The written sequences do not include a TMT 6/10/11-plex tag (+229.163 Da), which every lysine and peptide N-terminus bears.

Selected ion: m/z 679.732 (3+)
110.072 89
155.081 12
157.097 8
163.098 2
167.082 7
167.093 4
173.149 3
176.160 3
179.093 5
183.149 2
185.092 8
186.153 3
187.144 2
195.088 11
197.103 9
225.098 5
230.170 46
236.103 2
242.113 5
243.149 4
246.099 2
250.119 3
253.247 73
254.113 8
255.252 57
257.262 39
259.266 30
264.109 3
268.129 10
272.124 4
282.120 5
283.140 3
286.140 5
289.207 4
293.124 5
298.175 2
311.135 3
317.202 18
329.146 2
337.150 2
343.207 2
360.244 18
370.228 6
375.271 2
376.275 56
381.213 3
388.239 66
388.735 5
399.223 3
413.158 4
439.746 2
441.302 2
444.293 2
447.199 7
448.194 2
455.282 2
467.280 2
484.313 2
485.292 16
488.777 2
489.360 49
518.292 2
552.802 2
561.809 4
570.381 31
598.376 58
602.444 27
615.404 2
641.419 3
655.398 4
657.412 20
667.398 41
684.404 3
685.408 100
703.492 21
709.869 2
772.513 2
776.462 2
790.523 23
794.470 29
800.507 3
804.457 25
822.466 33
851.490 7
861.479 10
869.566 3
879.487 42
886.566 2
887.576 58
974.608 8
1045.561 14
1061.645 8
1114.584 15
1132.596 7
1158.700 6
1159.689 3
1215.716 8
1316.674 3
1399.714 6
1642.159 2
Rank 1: SAPISHGPSSPSTLLK
Estimated confidence: 99%
PTMs: only the fixed ones | Molecular formula: C85[13C]8H155N21[15N]2O27 | Theoretical neutral mass: 2036.1672 Da | Matched intensity: 76% | Backbone bonds with an ion: 15 of 15 | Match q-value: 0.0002 | Protein's organism: Pisum sativum | Observed mass: 2036.174 Da | Stretches of unproven order: none
Assignments: {"y1": 376.275, "y2": 489.360, "y3": 602.444, "y4": 703.492, "y5": 790.523, "y6": 887.576, "y6++": 444.293, "y7": 974.608, "y8": 1061.645, "y9": 1158.700, "y10": 1215.716, "b1": 317.202, "b2": 388.239, "b3": 485.292, "b4": 598.376, "b5": 685.408, "b6": 822.466, "b7": 879.487, "b8++": 488.777, "y5-H2O": 772.513, "y6-H2O": 869.566, "b2-H2O": 370.228, "b3-H2O": 467.280, "b5-H2O": 667.398, "b6-H2O": 804.457, "b7-H2O": 861.479, "b9-H2O": 1045.561, "b10-H2O": 1132.596, "b12-H2O": 1316.674, "a1": 289.207, "a2": 360.244, "a4": 570.381, "a5": 657.412, "a6": 794.470, "a7": 851.490, "internal GP": 155.081, "internal PS-CO": 157.097, "internal PS-H2O": 167.082, "internal HG-CO": 167.093, "internal PS": 185.092, "internal HG": 195.088, "internal SH-CO": 197.103, "internal SH": 225.098, "internal GPS": 242.113, "internal PSS-H2O": 254.113, "internal SHG-H2O": 264.109, "internal PST-H2O": 268.129, "internal PSS": 272.124, "internal SHG": 282.120, "internal PST": 286.140, "internal PIS": 298.175, "internal GPSS": 329.146, "internal PSTL": 399.223, "immonium H": 110.072, "intact tag": 230.170}

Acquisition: Sample from Lathyrus oleraceus subsp. oleraceus. Proteins were digested with trypsin. Recorded on Q Exactive.